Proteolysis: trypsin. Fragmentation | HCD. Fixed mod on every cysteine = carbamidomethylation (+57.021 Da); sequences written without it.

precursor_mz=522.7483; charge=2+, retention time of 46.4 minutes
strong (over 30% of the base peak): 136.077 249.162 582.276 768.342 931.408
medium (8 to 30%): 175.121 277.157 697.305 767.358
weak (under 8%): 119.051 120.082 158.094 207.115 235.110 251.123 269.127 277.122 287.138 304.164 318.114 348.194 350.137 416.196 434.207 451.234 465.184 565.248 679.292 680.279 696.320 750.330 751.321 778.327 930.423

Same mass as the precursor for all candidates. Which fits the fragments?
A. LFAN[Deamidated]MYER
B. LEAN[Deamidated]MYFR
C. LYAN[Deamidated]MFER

LYAN[Deamidated]MFER, labeled C.

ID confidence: confident, 99%
Peak identities: 175.121 [y1] | 304.164 [y2] | 451.234 [y3] | 582.276 [y4] | 697.305 [y5] | 768.342 [y6] | 931.408 [y7] | 277.157 [b2] | 348.194 [b3] | 158.094 [y1-NH3] | 287.138 [y2-NH3] | 434.207 [y3-NH3] | 565.248 [y4-NH3] | 679.292 [y5-H2O] | 680.279 [y5-NH3] | 750.330 [y6-H2O] | 751.321 [y6-NH3] | 249.162 [a2] | 207.115 [internal YA-CO] | 235.110 [internal YA] | 277.122 [internal FE] | 318.114 [internal AN[Deamidated]M] | 350.137 [internal YAN[Deamidated]] | 465.184 [internal AN[Deamidated]MF] | 120.082 [immonium F] | 136.077 [immonium Y]